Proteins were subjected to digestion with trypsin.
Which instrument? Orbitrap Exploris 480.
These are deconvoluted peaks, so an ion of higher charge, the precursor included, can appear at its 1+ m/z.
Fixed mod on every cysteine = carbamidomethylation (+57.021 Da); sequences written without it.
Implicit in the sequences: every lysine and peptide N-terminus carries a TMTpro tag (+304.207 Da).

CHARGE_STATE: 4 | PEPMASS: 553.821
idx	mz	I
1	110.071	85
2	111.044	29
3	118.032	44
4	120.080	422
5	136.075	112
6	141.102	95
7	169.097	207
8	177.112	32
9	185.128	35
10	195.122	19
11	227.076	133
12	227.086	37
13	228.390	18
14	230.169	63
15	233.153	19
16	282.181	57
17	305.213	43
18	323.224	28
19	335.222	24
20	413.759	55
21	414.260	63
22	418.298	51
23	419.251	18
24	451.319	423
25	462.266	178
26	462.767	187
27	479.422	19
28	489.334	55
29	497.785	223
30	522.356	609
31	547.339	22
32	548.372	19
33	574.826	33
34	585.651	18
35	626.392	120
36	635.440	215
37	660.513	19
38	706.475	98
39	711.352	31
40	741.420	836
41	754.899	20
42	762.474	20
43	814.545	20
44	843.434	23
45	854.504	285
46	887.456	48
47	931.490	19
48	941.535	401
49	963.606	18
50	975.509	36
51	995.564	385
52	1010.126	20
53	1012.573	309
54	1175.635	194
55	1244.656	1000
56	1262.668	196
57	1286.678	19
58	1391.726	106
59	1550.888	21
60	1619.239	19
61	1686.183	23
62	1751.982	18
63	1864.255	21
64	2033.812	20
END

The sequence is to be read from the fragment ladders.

Neutral mass 2211.255 Da (precursor m/z 553.821, 4+).

From the C-terminus, the y series, with water plus one proton (19.018) as its origin:
y1 451.319: +432.301 = K(+304.21)
y2 522.356: +71.037 = A
y3 635.440: +113.084 = L/I
y4 706.475: +71.035 = A
From the final y ion to the whole peptide (MH+): 1505.79 = a stretch of undetermined residues

From a start of one proton (1.007), the b ions read from the N-terminal end:
b1 418.298: +417.291 = L/I with the terminal +304.21
b2 489.334: +71.036 = A
b3 626.392: +137.058 = H
b4 741.420: +115.028 = D
b5 854.504: +113.084 = L/I
b6 941.535: +87.031 = S
b7 1012.573: +71.038 = A
b8 1175.635: +163.062 = Y
b9 1262.668: +87.033 = S

Between the cleavages of b 1262.668 and y 706.475, by the precursor mass: 244.13 = a gap consistent with F + P, or L/I + M

Putting the steps together: LAHDLSAYS<244.13>ALAK. This is not a full sequence. L stands for leucine or isoleucine, which have the same mass.

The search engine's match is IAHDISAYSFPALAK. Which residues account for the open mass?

244.13 = FP (calculated 244.121)
Calculated mass 2211.255 Da; observed 2211.255 Da.

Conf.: 99%
Annotation: imm H at 110.071, imm F at 120.080, imm Y at 136.075, int(PA-CO) at 141.102, int(PA) at 169.097, int(AL) at 185.128, int(PAL) at 282.181, cleaved tag at 305.213, b1 at 418.298, y1 at 451.319, b6-H2O++ at 462.266, b6-H2O++ M+1 at 462.767, b2 at 489.334, b7-H2O++ at 497.785, y2 at 522.356, b3 at 626.392, y3 at 635.440, y4 at 706.475, b4 at 741.420, b5 at 854.504, b6 at 941.535, b7 at 1012.573, b8 at 1175.635, b9-H2O at 1244.656, b9 at 1262.668, b10-H2O at 1391.726